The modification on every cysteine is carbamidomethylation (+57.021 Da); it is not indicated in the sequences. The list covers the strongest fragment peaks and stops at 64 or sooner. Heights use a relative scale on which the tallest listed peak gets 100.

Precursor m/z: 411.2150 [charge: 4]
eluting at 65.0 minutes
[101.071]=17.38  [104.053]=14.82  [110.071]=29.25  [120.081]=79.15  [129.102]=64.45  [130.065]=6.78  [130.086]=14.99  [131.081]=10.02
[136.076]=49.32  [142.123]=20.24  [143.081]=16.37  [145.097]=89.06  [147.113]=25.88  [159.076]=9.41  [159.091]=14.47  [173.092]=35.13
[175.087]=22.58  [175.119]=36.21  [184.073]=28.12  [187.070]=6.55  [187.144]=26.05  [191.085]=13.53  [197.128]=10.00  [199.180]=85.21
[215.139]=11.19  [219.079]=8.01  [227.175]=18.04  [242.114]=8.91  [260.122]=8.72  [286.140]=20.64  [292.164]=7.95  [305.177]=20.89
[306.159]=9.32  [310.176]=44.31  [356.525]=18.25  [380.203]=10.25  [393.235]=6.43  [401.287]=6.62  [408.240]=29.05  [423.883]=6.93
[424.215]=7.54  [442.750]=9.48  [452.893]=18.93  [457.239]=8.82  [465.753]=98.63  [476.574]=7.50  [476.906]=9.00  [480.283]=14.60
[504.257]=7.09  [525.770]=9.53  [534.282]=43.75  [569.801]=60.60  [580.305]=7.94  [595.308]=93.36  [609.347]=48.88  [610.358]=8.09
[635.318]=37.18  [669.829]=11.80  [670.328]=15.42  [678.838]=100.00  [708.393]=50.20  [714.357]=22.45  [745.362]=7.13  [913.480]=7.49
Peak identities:
104.053	M immonium
110.071	H immonium
175.119	y1
187.144	a2
197.128	b2-H2O
215.139	b2
242.114	internal TAS-H2O
260.122	internal TAS
356.525	y8 3+
380.203	y9 3+
401.287	y3
408.240	y6 2+
423.883	y10 3+
424.215	y10 3+ isotope
452.893	y11 3+
457.239	y7-NH3 2+
465.753	y7 2+
476.574	y12 3+
476.906	y12 3+ isotope
525.770	y8-NH3 2+
534.282	y8 2+
569.801	y9 2+
635.318	y10 2+
669.829	y11-H2O 2+
670.328	y11-NH3 2+
678.838	y11 2+
714.357	y12 2+
913.480	y7-NH3
Shortlist:
* ITASMAHN[+0.9840]REELLR | high
Modified residues: deamidation on N8; Calculated mass: 1640.8304 Da; Explained intensity: 41%; Backbone bonds with an ion: 9 of 13; Protein's organism: Mus musculus

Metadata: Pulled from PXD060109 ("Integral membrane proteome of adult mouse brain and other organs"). Taxonomy: Mus musculus. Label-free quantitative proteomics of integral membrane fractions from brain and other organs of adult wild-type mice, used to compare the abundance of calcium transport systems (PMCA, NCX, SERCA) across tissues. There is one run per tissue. The digesting enzyme was trypsin.